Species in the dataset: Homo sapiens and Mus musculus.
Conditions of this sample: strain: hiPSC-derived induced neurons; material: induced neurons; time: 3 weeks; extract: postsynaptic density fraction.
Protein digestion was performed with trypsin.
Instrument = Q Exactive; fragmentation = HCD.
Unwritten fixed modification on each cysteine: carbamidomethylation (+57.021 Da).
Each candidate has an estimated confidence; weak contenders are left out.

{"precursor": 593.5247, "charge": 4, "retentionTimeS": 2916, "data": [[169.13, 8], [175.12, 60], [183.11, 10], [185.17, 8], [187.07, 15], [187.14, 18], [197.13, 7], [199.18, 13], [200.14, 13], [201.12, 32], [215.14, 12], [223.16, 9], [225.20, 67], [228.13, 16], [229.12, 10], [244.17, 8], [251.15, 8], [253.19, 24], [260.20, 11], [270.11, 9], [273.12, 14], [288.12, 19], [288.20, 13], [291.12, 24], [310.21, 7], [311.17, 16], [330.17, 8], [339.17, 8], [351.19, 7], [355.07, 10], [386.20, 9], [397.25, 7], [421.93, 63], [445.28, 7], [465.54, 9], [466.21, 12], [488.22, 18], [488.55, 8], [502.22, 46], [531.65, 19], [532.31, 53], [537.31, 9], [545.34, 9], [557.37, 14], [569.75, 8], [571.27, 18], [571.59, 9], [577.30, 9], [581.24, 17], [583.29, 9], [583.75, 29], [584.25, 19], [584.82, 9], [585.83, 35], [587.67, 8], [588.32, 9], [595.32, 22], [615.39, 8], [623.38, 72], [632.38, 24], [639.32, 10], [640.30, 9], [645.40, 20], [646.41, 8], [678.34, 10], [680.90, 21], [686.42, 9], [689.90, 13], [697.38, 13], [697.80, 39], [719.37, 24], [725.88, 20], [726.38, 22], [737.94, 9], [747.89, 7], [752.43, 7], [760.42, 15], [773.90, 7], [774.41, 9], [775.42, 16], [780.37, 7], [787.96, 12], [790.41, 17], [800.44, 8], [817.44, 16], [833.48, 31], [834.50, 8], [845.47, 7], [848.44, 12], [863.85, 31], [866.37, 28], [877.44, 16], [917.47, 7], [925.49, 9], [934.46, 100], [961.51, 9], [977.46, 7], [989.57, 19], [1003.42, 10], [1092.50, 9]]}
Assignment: RGHDDLGDHYLDCGDLSNALK
Estimated confidence: firm
Mods: only the fixed ones | Calculated mass: 2370.0659 Da | Precursor mass error: +1.6 ppm | Explained intensity: 24% | Observed mass: 2370.070 Da | Stretches of unproven order: R1-H3, L6-D8, N18-A19, L20-K21
Explained peaks: [(260.20, "y2"), (445.28, "y4"), (532.31, "y5"), (645.40, "y6"), (760.42, "y7"), (817.44, "y8"), (977.46, "y9"), (1092.50, "y10"), (351.19, "b3"), (466.21, "b4"), (581.24, "b5"), (291.12, "b5²⁺"), (866.37, "b8"), (1003.42, "b9"), (502.22, "b9²⁺"), (583.75, "b10²⁺"), (640.30, "b11²⁺"), (697.80, "b12²⁺"), (465.54, "b12³⁺"), (863.85, "b15²⁺"), (273.12, "internal SNA"), (386.20, "internal LSNA")]